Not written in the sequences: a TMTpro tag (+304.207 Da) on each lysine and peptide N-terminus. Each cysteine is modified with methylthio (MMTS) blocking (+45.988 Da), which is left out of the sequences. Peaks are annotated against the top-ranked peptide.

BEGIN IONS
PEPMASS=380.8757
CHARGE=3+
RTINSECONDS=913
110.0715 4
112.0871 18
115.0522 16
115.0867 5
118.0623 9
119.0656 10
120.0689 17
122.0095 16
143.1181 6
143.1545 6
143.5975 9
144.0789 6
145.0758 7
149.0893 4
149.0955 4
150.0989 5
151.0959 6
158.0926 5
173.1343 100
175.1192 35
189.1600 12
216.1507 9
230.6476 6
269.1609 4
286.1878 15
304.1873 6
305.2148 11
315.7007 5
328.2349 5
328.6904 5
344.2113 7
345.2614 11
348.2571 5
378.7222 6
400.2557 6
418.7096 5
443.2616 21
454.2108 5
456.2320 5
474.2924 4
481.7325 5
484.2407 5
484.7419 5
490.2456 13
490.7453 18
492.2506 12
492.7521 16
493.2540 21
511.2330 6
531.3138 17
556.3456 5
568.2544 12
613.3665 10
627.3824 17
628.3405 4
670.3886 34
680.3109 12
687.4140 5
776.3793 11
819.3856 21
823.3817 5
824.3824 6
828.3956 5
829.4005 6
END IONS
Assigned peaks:
| m/z | ion |
|---|---|
| 112.0871 | imm. R-NH3 |
| 158.0926 | y1-NH3 |
| 175.1192 | y1 |
| 230.6476 | y4++ |
| 305.2148 | tag ion |
| 315.7007 | y6++ |
| 344.2113 | y7++ |
| 443.2616 | y4-NH3 |
| 454.2108 | b1 |
| 511.2330 | b2 |
| 613.3665 | y6-NH3 |
| 670.3886 | y7-NH3 |
| 687.4140 | y7 |
Top candidate: CGAVVSVR 0.90
Calculated monoisotopic mass: 1139.6116 Da
Source protein: Eukaryotic translation initiation factor 4E type 2 (EIF4E2, O60573)
Location: 167-174
Cleavage: one end was not made by the enzyme

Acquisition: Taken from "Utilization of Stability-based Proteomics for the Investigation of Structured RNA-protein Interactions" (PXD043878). The sample was obtained from Homo sapiens. Sample conditions: strain: LNCaP; material: nuclear lysate. The digest was prepared with trypsin. The fragmentation method was HCD, and the measurements were made on Orbitrap Exploris 480.